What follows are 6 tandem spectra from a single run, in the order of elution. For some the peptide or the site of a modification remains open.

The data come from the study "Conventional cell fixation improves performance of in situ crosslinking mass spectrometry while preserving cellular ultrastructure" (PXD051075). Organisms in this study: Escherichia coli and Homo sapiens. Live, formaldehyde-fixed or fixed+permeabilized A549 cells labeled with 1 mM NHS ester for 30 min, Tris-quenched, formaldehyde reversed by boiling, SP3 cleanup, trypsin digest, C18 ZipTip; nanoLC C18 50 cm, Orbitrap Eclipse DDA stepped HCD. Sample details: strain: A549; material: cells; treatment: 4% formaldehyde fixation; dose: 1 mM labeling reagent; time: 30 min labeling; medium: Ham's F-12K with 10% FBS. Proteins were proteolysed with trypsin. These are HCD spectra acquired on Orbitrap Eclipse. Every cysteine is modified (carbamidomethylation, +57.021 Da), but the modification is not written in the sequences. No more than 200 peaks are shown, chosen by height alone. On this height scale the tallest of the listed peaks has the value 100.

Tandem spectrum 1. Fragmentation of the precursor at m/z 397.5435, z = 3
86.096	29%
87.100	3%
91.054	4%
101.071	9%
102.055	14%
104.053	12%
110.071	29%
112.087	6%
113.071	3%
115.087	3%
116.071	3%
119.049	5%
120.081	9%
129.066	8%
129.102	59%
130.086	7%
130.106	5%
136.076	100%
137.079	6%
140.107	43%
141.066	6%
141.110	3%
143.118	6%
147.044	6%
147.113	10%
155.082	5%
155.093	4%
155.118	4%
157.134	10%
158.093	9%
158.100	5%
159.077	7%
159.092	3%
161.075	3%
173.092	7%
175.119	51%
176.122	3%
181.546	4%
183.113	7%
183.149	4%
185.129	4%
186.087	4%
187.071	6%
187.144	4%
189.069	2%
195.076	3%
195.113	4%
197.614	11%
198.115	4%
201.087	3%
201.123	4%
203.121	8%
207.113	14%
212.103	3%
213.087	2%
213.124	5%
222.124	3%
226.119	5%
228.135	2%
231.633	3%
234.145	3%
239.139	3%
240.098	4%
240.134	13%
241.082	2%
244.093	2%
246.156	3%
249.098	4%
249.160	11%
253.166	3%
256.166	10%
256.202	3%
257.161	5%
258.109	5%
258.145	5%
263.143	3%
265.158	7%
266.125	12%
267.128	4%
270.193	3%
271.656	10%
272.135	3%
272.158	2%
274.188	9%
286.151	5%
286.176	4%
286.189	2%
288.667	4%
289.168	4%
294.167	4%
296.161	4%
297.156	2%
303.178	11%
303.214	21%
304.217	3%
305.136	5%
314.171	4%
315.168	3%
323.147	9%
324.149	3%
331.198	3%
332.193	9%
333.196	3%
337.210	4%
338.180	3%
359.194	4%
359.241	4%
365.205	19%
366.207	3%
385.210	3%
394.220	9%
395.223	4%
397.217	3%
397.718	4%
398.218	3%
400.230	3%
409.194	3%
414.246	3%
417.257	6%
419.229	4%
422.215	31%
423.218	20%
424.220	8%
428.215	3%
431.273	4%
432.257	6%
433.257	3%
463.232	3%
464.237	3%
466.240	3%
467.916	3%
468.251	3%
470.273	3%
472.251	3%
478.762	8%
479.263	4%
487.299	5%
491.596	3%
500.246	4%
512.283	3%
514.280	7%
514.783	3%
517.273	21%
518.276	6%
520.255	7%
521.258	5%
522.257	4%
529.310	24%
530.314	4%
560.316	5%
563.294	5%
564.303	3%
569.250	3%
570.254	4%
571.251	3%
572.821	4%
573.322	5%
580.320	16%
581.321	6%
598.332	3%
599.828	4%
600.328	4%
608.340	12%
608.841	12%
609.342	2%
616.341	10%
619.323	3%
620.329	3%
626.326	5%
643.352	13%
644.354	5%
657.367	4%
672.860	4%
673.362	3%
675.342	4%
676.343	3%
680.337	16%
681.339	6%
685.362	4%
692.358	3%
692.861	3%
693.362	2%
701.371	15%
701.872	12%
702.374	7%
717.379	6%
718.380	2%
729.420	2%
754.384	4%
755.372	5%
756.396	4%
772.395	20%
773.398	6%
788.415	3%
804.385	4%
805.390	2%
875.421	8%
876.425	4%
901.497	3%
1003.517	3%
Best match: YAK(prop)ENPEKR
ID confidence: 90%
Mods: propionylation on K3
Cleavages seen: 8 of 8
Peak assignments: imm. E at 102.055 | imm. R-NH3 at 112.087 | imm. Y at 136.076 | imm. Y isotope at 137.079 | y1-NH3 at 158.093 | y1 at 175.119 | y1 isotope at 176.122 | a2 at 207.113 | y4++ at 265.158 | b4-NH3++ at 266.125 | y2-NH3 at 286.189 | y2 at 303.214 | y2 isotope at 304.217 | b5-NH3++ at 323.147 | internal AK(prop)E at 385.210 | y3-H2O at 414.246 | b3 at 419.229 | internal K(prop)EN at 428.215 | y3 at 432.257 | y3 isotope at 433.257 | y7++ at 478.762 | y7++ isotope at 479.263 | b8-NH3++ at 500.246 | y4-NH3 at 512.283 | y8++ at 514.280 | y8++ isotope at 514.783 | y4 at 529.310 | y4 isotope at 530.314 | y5-NH3 at 626.326 | y5 at 643.352 | y5 isotope at 644.354 | y6-H2O at 754.384 | y6-NH3 at 755.372 | y6 at 772.395 | y6 isotope at 773.398

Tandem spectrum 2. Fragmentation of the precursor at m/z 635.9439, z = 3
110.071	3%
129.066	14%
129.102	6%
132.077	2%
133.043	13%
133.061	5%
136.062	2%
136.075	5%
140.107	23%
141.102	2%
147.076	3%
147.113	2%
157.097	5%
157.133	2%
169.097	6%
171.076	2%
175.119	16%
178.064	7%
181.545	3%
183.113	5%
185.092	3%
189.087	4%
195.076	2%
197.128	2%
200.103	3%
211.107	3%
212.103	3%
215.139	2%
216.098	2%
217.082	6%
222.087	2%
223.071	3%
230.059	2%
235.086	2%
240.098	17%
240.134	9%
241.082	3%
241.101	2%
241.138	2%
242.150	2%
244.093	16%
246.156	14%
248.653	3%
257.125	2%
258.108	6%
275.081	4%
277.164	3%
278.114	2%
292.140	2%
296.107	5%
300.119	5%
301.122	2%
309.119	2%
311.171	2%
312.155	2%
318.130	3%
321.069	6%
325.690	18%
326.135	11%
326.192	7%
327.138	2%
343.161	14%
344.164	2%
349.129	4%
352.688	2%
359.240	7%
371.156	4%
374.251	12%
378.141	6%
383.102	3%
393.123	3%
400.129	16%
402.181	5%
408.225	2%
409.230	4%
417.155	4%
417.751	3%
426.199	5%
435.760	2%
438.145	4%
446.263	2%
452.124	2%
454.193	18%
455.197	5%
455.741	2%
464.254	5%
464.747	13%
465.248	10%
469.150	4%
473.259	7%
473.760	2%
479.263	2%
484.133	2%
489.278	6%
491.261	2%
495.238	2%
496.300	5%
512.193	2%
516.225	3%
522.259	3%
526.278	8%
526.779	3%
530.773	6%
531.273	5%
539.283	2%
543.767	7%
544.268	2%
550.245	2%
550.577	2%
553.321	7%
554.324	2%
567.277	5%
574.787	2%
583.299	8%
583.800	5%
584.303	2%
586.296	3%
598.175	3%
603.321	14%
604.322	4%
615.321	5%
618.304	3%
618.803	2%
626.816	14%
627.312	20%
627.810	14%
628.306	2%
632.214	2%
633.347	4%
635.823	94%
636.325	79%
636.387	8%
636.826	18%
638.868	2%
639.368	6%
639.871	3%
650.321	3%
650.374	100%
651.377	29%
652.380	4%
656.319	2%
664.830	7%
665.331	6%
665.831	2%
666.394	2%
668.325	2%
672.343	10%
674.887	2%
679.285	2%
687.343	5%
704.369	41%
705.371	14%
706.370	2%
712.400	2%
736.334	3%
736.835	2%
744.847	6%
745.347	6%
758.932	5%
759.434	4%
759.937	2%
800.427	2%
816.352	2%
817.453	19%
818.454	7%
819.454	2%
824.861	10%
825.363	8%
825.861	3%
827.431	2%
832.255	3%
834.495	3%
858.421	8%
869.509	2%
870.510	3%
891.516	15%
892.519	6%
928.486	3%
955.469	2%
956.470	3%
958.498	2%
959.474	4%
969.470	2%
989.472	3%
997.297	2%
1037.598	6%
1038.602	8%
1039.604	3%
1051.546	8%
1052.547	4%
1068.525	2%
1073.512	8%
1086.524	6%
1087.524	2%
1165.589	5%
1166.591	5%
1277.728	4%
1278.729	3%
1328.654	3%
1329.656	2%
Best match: EQCCYNCGK(prop)PGHLAR
ID confidence: 90%
Mods: propionylation on K9
Cleavages seen: 13 of 14
Peak assignments: imm. H at 110.071 | imm. C(cam) at 133.043 | imm. Y at 136.075 | y1 at 175.119 | b2-H2O at 240.098 | b2-NH3 at 241.082 | b2-H2O isotope at 241.101 | y2 at 246.156 | y4++ at 248.653 | b2 at 258.108 | y5++ at 277.164 | internal PGH at 292.140 | y6++ at 325.690 | y6++ isotope at 326.192 | y3 at 359.240 | b3-H2O at 400.129 | internal CGK(prop) at 402.181 | y7++ at 417.751 | internal CYN at 438.145 | y8++ at 446.263 | internal CCY at 484.133 | y4 at 496.300 | internal NCGK(prop) at 516.225 | y9++ at 526.278 | y9++ isotope at 526.779 | y13+++ at 550.245 | y13+++ isotope at 550.577 | y5 at 553.321 | y5 isotope at 554.324 | y10-NH3++ at 574.787 | y10++ at 583.299 | y10++ isotope at 583.800 | y10++ 2nd isotope at 584.303 | internal CCYN at 598.175 | y6-NH3 at 633.347 | y6 at 650.374 | y6 isotope at 651.377 | y6 2nd isotope at 652.380 | y11-NH3++ at 656.319 | y11++ at 664.830 | y11++ isotope at 665.331 | y11++ 2nd isotope at 665.831 | y12-NH3++ at 736.334 | y12-NH3++ isotope at 736.835 | y12++ at 744.847 | y12++ isotope at 745.347 | y13-NH3++ at 816.352 | y13++ at 824.861 | y13++ isotope at 825.363 | y13++ 2nd isotope at 825.861 | y7 at 834.495 | y8 at 891.516 | y8 isotope at 892.519 | b7-H2O at 997.297 | y9 at 1051.546 | y9 isotope at 1052.547 | y10 at 1165.589 | y10 isotope at 1166.591 | y11 at 1328.654 | y11 isotope at 1329.656

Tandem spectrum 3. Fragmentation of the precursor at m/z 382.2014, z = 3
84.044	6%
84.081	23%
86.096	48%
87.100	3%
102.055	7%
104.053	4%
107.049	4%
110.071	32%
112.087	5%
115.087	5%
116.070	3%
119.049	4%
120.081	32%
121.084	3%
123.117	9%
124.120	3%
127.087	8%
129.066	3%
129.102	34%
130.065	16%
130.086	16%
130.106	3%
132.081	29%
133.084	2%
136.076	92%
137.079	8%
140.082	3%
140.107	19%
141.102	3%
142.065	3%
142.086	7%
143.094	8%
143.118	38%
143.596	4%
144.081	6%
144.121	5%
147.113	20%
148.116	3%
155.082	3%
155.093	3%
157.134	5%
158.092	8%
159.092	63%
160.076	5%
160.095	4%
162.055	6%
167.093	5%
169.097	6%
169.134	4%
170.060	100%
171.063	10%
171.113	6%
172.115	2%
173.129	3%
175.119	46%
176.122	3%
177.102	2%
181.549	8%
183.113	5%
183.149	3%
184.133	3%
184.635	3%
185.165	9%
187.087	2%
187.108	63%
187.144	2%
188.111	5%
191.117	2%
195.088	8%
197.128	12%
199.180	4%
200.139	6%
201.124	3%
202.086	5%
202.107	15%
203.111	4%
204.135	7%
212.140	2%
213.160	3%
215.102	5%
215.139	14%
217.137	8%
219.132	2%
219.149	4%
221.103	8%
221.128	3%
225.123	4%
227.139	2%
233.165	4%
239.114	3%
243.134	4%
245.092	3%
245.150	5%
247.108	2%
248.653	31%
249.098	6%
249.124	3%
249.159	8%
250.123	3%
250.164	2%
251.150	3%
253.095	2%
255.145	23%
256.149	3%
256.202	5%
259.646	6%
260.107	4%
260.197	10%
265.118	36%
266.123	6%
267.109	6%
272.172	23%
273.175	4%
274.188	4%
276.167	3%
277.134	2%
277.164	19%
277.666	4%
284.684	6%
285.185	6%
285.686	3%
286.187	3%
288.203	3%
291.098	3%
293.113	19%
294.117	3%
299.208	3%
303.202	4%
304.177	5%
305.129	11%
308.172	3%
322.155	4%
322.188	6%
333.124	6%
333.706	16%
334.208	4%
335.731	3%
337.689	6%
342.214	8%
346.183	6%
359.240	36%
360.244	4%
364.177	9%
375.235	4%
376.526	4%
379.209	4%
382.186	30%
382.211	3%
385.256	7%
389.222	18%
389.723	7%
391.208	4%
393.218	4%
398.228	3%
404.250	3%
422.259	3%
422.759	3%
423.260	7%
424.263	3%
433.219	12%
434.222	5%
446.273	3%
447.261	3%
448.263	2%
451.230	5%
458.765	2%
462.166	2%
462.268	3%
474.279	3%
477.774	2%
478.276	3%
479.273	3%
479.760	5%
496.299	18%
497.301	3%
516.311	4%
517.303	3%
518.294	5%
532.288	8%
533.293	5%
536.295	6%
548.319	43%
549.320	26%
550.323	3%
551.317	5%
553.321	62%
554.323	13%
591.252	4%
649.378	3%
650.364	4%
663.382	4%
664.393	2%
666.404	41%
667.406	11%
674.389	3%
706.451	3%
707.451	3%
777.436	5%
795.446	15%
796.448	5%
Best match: WYELGHK(prop)R
ID confidence: 90%
Mods: propionylation on K7
Cleavages seen: 7 of 7
Peak assignments: imm. E-H2O at 84.044 | imm. L/I at 86.096 | imm. L/I isotope at 87.100 | imm. E at 102.055 | imm. H at 110.071 | imm. R-NH3 at 112.087 | imm. Y at 136.076 | imm. Y isotope at 137.079 | y1-NH3 at 158.092 | imm. W at 159.092 | imm. W isotope at 160.095 | y1 at 175.119 | y1 isotope at 176.122 | y3++ at 248.653 | y4++ at 277.164 | y4++ isotope at 277.666 | internal LGH at 308.172 | a2 at 322.155 | y5++ at 333.706 | y5++ isotope at 334.208 | y2-NH3 at 342.214 | y2 at 359.240 | y2 isotope at 360.244 | precursor-NH3+++ at 376.526 | internal GHK(prop) at 379.209 | y6-H2O++ at 389.222 | y6-H2O++ isotope at 389.723 | y6++ at 398.228 | y3-NH3 at 479.273 | y7++ at 479.760 | y3 at 496.299 | y3 isotope at 497.301 | y4-NH3 at 536.295 | y4 at 553.321 | y4 isotope at 554.323 | y5-NH3 at 649.378 | y5 at 666.404 | y5 isotope at 667.406 | y6-H2O at 777.436 | y6 at 795.446 | y6 isotope at 796.448

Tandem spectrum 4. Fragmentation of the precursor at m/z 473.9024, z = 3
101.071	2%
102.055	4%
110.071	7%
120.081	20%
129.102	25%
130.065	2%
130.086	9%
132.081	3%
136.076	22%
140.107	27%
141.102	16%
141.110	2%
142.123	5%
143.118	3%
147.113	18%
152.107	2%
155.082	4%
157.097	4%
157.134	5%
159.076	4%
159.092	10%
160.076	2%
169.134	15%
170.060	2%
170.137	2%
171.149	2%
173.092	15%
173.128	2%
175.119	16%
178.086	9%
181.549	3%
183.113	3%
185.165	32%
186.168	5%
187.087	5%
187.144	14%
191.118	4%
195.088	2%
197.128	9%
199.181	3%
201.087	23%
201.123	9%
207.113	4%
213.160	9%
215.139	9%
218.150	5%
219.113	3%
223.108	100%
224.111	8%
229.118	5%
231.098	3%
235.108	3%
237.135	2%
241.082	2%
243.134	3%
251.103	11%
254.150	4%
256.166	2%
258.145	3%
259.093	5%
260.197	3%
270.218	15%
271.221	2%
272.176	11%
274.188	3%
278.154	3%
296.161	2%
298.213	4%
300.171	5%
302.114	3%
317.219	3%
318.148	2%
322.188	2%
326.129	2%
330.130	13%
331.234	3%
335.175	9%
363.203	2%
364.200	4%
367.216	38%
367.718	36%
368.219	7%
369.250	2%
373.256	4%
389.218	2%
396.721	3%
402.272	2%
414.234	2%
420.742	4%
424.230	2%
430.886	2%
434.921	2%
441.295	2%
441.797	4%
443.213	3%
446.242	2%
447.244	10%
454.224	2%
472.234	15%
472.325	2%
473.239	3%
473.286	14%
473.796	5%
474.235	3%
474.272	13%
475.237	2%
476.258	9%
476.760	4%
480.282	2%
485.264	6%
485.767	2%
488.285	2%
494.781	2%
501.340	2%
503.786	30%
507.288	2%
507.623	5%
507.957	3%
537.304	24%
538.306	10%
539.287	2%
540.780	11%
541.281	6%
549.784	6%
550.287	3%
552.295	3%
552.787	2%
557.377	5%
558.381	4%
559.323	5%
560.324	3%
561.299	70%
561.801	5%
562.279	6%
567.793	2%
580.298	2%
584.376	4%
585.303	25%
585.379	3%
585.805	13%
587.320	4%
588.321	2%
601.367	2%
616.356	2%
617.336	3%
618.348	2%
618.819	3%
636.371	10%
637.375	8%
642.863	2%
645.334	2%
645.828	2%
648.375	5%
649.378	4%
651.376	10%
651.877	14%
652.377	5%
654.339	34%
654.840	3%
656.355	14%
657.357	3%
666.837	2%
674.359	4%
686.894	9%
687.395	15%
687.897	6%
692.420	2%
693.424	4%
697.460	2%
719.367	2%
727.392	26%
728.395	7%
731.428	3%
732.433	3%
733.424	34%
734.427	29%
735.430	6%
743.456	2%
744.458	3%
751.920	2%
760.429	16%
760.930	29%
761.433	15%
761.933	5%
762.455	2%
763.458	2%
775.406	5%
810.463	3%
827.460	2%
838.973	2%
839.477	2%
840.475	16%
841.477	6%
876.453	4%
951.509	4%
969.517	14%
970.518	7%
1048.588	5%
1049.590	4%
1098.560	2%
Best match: SYAEELAK(prop)HGMK
ID confidence: 90%
Mods: propionylation on K8
Cleavages seen: 11 of 11
Peak assignments: imm. E at 102.055 | imm. H at 110.071 | y1-H2O at 129.102 | y1-NH3 at 130.086 | imm. Y at 136.076 | y1 at 147.113 | a2 at 223.108 | a2 isotope at 224.111 | b2 at 251.103 | y2 at 278.154 | y3-NH3 at 318.148 | internal HGM at 326.129 | internal AEE at 330.130 | y3 at 335.175 | y6++ at 364.200 | internal LAK(prop) at 369.250 | y7++ at 420.742 | internal AEEL at 443.213 | y4-H2O at 454.224 | y4 at 472.234 | y4 isotope at 473.239 | y8-H2O++ at 476.258 | y8-H2O++ isotope at 476.760 | y8++ at 485.264 | y8++ isotope at 485.767 | y9-H2O++ at 540.780 | y9-H2O++ isotope at 541.281 | y9++ at 549.784 | y9++ isotope at 550.287 | y10++ at 585.303 | y10++ isotope at 585.805 | y5 at 656.355 | y5 isotope at 657.357 | y11++ at 666.837 | y6 at 727.392 | y6 isotope at 728.395 | y7 at 840.475 | y7 isotope at 841.477 | y8-H2O at 951.509 | y8 at 969.517 | y8 isotope at 970.518 | y9 at 1098.560

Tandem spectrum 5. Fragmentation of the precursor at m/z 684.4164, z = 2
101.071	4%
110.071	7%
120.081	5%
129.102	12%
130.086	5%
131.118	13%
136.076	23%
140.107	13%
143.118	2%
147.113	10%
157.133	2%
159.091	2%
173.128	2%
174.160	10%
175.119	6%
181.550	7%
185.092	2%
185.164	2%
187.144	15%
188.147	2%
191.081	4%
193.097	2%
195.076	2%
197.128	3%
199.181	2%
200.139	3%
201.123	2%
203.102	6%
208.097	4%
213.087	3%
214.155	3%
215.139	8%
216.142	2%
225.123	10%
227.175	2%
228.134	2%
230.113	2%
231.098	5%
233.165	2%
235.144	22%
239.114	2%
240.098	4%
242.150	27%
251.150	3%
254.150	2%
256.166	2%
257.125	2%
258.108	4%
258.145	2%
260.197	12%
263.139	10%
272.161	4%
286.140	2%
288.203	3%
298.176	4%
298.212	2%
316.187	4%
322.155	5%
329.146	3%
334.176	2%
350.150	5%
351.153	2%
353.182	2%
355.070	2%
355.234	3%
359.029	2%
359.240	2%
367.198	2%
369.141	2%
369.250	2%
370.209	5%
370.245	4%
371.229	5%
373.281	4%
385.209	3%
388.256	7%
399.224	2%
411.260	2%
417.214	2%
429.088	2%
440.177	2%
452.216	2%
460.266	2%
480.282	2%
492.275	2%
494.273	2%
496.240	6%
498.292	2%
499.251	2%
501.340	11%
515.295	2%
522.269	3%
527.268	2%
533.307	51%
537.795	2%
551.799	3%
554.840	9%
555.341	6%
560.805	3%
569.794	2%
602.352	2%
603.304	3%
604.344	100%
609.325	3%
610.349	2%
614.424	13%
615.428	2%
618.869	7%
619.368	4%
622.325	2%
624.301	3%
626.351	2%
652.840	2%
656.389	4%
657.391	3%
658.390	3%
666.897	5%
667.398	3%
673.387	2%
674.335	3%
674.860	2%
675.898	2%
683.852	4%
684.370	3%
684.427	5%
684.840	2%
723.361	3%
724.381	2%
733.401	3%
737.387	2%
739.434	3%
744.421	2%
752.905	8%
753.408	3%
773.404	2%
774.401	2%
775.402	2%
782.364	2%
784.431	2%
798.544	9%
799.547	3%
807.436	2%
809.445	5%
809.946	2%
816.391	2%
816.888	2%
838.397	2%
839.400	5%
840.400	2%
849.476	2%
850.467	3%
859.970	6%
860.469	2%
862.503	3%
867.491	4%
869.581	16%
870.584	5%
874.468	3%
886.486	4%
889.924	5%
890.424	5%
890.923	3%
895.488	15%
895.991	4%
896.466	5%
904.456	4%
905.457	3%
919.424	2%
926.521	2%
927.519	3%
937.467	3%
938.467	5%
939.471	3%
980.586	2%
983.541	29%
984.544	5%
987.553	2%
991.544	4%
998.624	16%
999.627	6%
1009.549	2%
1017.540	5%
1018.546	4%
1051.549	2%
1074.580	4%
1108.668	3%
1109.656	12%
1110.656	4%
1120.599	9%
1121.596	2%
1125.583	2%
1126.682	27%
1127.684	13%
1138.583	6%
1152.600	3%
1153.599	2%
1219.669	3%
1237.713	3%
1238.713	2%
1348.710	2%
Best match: LQQEAK(prop)LLQLK
ID confidence: 90%
Mods: propionylation on K6
Cleavages seen: 9 of 10
Peak assignments: imm. Q at 101.071 | y1-H2O at 129.102 | y1-NH3 at 130.086 | y1 at 147.113 | a2 at 214.155 | b2-NH3 at 225.123 | b2 at 242.150 | y2 at 260.197 | internal QEA at 329.146 | b3-NH3 at 353.182 | internal LLQ at 355.234 | internal EAK(prop)-H2O at 367.198 | internal AK(prop)L at 369.250 | b3 at 370.209 | y3-H2O at 370.245 | y3-NH3 at 371.229 | internal EAK(prop) at 385.209 | y3 at 388.256 | internal EAK(prop)L at 498.292 | b4 at 499.251 | y4 at 501.340 | y9-H2O++ at 554.840 | y9-H2O++ isotope at 555.341 | y5 at 614.424 | y5 isotope at 615.428 | y10-H2O++ at 618.869 | y10-H2O++ isotope at 619.368 | precursor-NH3++ at 675.898 | b6-NH3 at 737.387 | y6 at 798.544 | y6 isotope at 799.547 | b7-H2O at 849.476 | b7-NH3 at 850.467 | b7 at 867.491 | y7 at 869.581 | y7 isotope at 870.584 | b8 at 980.586 | y8 at 998.624 | y8 isotope at 999.627 | y9-H2O at 1108.668 | y9-NH3 at 1109.656 | y9-NH3 isotope at 1110.656 | y9 at 1126.682 | y9 isotope at 1127.684 | y10-NH3 at 1237.713 | y10-NH3 isotope at 1238.713

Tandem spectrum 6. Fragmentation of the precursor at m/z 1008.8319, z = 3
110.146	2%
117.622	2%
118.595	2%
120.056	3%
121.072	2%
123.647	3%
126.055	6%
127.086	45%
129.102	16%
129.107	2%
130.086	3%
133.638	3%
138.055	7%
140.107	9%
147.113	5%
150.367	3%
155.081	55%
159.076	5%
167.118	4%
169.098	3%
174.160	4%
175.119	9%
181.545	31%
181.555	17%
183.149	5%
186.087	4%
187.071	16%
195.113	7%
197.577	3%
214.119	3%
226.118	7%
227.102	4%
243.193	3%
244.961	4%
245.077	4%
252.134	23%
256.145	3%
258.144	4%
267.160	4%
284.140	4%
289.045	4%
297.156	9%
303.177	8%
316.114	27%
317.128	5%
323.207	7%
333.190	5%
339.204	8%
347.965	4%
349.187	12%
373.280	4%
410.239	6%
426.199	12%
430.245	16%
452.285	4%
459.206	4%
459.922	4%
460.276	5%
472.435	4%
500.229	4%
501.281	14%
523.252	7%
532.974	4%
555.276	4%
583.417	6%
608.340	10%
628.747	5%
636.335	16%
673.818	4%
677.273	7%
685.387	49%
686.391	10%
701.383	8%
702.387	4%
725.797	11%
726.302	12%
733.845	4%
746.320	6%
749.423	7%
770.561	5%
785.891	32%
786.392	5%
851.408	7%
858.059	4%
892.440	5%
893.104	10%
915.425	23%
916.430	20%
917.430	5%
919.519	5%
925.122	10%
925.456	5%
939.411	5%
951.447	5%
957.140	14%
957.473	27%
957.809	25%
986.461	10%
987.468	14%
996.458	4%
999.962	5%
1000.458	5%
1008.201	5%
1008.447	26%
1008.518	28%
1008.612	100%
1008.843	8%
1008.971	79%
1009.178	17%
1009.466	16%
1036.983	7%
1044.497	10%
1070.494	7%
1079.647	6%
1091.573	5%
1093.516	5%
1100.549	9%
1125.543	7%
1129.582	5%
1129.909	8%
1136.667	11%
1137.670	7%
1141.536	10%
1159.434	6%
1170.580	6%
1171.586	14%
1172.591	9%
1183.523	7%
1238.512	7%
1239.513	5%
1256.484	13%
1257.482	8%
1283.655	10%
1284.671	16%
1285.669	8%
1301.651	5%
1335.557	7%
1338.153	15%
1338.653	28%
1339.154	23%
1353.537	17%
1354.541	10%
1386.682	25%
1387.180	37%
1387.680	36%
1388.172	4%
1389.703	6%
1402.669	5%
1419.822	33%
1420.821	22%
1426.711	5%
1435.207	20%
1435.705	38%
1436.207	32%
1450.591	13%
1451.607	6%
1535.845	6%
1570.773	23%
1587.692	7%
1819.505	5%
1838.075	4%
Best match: GPPPPPGDENREMDDPSVGPK(prop)IPQALEK picked at isotope +1
ID confidence: 40%
Peak assignments: a2 at 127.086 | y1-H2O at 129.102 | y1-NH3 at 130.086 | y1 at 147.113 | b2 at 155.081 | b3 at 252.134 | y2-H2O at 258.144 | internal PQA at 297.156 | internal GPK(prop) at 339.204 | b4 at 349.187 | internal IPQA at 410.239 | internal GPK(prop)I at 452.285 | y4 at 460.276 | y6 at 685.387 | y6 isotope at 686.391 | y26+++ at 957.140 | y26+++ isotope at 957.473 | y26+++ 2nd isotope at 957.809 | y9 at 1079.647 | y10 at 1136.667 | y10 isotope at 1137.670 | y24++ at 1338.153 | y24++ isotope at 1338.653 | y24++ 2nd isotope at 1339.154 | y25++ at 1386.682 | y25++ isotope at 1387.180 | y25++ 2nd isotope at 1387.680 | y25++ 3rd isotope at 1388.172 | y13 at 1419.822 | y13 isotope at 1420.821 | y26++ at 1435.207 | y26++ isotope at 1435.705 | y26++ 2nd isotope at 1436.207